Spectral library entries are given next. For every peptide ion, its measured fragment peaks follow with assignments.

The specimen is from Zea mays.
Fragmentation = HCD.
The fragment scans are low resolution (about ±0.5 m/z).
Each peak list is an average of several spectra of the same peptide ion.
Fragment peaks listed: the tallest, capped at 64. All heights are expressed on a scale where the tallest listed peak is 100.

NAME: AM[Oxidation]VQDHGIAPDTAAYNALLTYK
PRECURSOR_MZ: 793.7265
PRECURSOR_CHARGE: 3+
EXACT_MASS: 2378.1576
                  m/z    relative abundance                 label
               129.36                    15
               136.02                    35            Y immonium
               138.11                    29
               147.11                    14                    y1
               185.17                     9
               213.16                    33
               219.20                    22                    b2
               278.16                    12
               284.30                    10
               296.23                    36
               299.21                    11
               310.24                    27                    y2
               314.18                    29
               349.23                    15
               367.23                    19
               375.28                    13
               385.23                    18
               411.30                    39                    y3
               412.29                    14            y3 isotope
               420.59                    25
               438.34                    14
               456.31                    15
               506.41                    10                y4-H2O
               524.38                    30                    y4
               613.08                     9
               617.98                    22            b12-H2O^2+
               622.40                    12
               626.72                    15
               637.52                    22                    y5
               653.52                    14            b13-H2O^2+
               658.67                    10
               662.57                    13                b13^2+
               691.43                    10
               698.24                    14          b14^2+ or b6
               708.50                    27                    y6
               712.24                    12
               721.28                    18      y13^2+ or y20^3+
               755.44                    19                    b7
               776.53                     9
               804.48                    25
               805.54                    12
               822.58                    50                    y7
               823.52                    21            y7 isotope
               839.55                    15
               840.52                    17                    a8
               841.52                     9
               868.52                    53                    b8
               869.53                    19            b8 isotope
               872.52                     9
               875.54                    35
               876.53                    12
               939.53                   100                    b9
               940.52                    38            b9 isotope
               965.54                    10
               985.64                    58                    y8
               986.63                    26            y8 isotope
              1056.65                    49                    y9
              1057.63                    22            y9 isotope
              1081.36                     9                y20^2+
              1127.72                    20                   y10
              1151.66                    12                   b11
              1228.76                    10                   y11
              1343.77                    11                   y12
              1440.85                     9                   y13
$$$$
Confidence in the match: secure

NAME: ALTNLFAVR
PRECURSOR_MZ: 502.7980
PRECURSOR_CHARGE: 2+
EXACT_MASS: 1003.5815
                  m/z    relative abundance                 label
               261.22                    11
               269.22                     1                b3-NH3
               286.22                     6                    b3
               311.23                     6
               345.27                    36                    y3
               346.19                     4
               400.27                     3                    b4
               492.38                    80                    y4
               606.49                     9
               719.51                    49                    y6
               803.51                     9                y7-NH3
               820.55                   100                    y7
               821.55                    25            y7 isotope
               830.54                    10                    b8
               933.68                     2                    y8
$$$$
Confidence in the match: secure

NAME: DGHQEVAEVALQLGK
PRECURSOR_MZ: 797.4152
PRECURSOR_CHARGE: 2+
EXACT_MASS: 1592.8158
                  m/z    relative abundance                 label
               129.41                    97
               135.97                    92
               147.18                    92                    y1
               159.10                    34
               171.17                    41
               175.17                    58
               185.20                    39
               186.18                    46                y2-H2O
               187.17                    37
               201.25                    54
               204.18                    80                    y2
               226.16                    34
               235.15                    33
               242.22                    42
               244.16                    35
               266.17                    34
               292.08                    56
               310.15                    96                    b3
               317.30                    67                    y3
               327.23                    50
               373.31                    36
               410.31                    36
               427.47                    35
               428.31                    43
               438.20                    91                    b4
               445.33                    36                    y4
               469.35                    36
               483.36                    42
               493.21                    36
               504.40                    36
               519.03                    51
               523.41                    33
               539.30                    39
               540.32                    41
               558.58                    54                    y5
               564.48                    39
               567.34                    99                    b5
               589.64                    39
               612.49                    34
               629.51                    65                    y6
               633.71                    36
               636.11                    35
               658.46                    40
               666.40                    73                    b6
               711.65                    88                y13^2+
               737.47                    44                    b7
               779.72                    43
               786.56                    35
               789.01                    75
               839.51                    34
               857.55                    47                    y8
               866.45                    84                    b8
               918.33                    36
               928.74                    69                    y9
               929.53                    34
               965.55                    48                    b9
              1027.70                    51                   y10
              1036.59                   100                   b10
              1037.55                    38           b10 isotope
              1149.69                    36                   b11
              1156.68                    49                   y11
              1157.70                    35           y11 isotope
              1267.81                    42
              1284.88                    55                   y12
$$$$
Confidence in the match: secure

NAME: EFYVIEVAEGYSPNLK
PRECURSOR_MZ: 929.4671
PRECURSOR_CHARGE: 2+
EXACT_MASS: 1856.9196
                  m/z    relative abundance                 label
               129.37                    15
               136.01                    73            Y immonium
               175.16                    15
               185.21                    11
               212.16                    17
               213.22                    12
               231.23                    11
               235.19                    16
               243.14                    14
               249.17                    33                    a2
               259.19                    14                b2-H2O
               260.32                    16                    y2
               263.18                    11
               272.29                    13
               277.18                    56                    b2
               311.28                    11
               325.27                    14
               342.23                    14
               394.29                    14
               410.28                    12
               412.27                    12                    a3
               422.23                    30                b3-H2O
               440.26                    49                    b3
               441.17                    12            b3 isotope
               454.35                    17       y4-NH3 or y8^2+
               471.39                   100                    y4
               472.40                    13            y4 isotope
               487.37                    12
               505.41                    11
               511.37                    12                    a4
               521.40                    16                b4-H2O
               539.34                    29                    b4
               540.30                    14            b4 isotope
               558.42                    48                    y5
               634.38                    14                b5-H2O
               652.43                    13                    b5
               700.81                    20
               701.48                    18
               721.46                    18                    y6
               757.67                    17
               772.56                    14
               778.52                    62                    y7
               779.57                    15            y7 isotope
               781.52                    19                    b6
               843.60                    15
               844.58                    13
               889.55                    11                y8-H2O
               907.59                    39                    y8
               908.57                    12            y8 isotope
               914.61                    23
               915.65                    11
               978.61                    74                    y9
               979.53                    18            y9 isotope
              1050.75                    14
              1077.62                    42                   y10
              1078.61                    19           y10 isotope
              1100.31                    15
              1135.76                    16
              1188.64                    13               y11-H2O
              1206.64                    51                   y11
              1207.69                    20           y11 isotope
              1319.76                    45                   y12
              1320.77                    25           y12 isotope
              1418.84                    15                   y13
$$$$
Confidence in the match: secure

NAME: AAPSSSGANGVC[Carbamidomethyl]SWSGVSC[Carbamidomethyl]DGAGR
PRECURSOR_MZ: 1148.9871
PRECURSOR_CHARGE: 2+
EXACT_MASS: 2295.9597
                  m/z    relative abundance                 label
               138.10                    11
               157.16                    10                y1-H2O
               167.16                    11
               175.23                    15                    y1
               232.13                    17                    y2
               254.11                    20
               303.18                    13                    y3
               359.32                    13
               360.24                    70                    y4
               361.30                    13            y4 isotope
               455.27                    12
               475.42                    14
               487.24                    12
               556.48                    14
               601.33                    22                    a8
               635.37                    23                    y6
               641.13                    13
               722.35                    88                    y7
               723.42                    18            y7 isotope
               739.33                    18
               740.24                    12
               743.12                    10
               757.40                    14
               828.60                    10
               829.67                    10
               875.33                    10
               878.45                    40                    y9
               879.45                    22            y9 isotope
               899.34                    11         b11 or y18^2+
               901.35                    17
               926.94                    11
               927.71                    10
               963.52                    29
               964.67                    21
               965.53                    94                   y10
               966.52                    25           y10 isotope
               990.60                    16
              1003.34                    12
              1040.44                    10
              1060.61                    18
              1069.24                    27
              1070.12                    12
              1078.23                   100                y22^2+
              1079.01                    18
              1116.61                    18
              1117.66                    26
              1131.87                    20
              1140.71                    22
              1151.51                    47                   y11
              1152.58                    18           y11 isotope
              1173.94                    10
              1238.53                    40                   y12
              1239.62                    28           y12 isotope
              1398.56                    83                   y13
              1399.66                    43           y13 isotope
              1400.61                    10
              1497.76                    10                   y14
              1554.69                    37                   y15
              1555.70                    33           y15 isotope
              1668.70                    24                   y16
              1669.86                    16           y16 isotope
              1739.79                    11                   y17
              1796.84                    20                   y18
              1797.82                    11           y18 isotope
$$$$
Confidence in the match: secure